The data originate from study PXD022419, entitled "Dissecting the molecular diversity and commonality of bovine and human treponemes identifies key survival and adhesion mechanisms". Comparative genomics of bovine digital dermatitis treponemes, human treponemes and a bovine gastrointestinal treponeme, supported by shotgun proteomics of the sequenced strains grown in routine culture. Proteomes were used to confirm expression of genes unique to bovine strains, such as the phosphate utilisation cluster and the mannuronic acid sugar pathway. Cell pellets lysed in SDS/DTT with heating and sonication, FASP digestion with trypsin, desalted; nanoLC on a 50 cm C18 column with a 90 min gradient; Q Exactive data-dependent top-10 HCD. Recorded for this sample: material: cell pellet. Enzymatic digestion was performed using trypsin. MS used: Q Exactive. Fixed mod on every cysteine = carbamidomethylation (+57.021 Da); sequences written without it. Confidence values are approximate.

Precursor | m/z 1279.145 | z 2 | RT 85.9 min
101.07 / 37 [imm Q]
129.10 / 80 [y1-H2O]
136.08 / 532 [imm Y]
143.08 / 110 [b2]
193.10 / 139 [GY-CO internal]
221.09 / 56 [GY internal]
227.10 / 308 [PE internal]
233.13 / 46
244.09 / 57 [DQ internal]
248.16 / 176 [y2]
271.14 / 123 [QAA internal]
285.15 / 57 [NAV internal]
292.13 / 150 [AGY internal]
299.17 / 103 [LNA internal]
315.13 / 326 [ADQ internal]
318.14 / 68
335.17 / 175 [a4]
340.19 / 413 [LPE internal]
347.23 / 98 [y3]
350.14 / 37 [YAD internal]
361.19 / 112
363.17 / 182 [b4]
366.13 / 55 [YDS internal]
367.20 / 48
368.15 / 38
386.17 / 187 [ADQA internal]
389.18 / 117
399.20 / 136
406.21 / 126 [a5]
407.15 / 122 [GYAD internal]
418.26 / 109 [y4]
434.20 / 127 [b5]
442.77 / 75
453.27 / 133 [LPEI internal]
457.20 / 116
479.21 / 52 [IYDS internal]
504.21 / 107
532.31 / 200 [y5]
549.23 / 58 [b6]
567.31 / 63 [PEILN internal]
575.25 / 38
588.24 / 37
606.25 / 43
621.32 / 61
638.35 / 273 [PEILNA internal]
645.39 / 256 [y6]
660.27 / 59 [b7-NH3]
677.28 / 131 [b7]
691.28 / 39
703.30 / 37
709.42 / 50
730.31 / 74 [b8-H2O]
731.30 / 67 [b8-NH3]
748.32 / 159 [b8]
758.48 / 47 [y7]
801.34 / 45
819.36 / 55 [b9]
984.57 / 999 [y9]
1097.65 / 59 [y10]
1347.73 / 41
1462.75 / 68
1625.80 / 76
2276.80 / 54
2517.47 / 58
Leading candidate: AAGYADQAAIYDSYLPEILNAVTK - 99%
PTMs: none
Cleavages seen: 15 of 23
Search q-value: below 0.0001
Source protein: ABC transporter substrate-binding protein (HMPREF9195_00521, A0AA87NSU5)
Protein positions: 113-136
Measured neutral mass: 2556.275 Da
Order taken from the database: G3-Y4, I10-Y14, P16-E17, T23-K24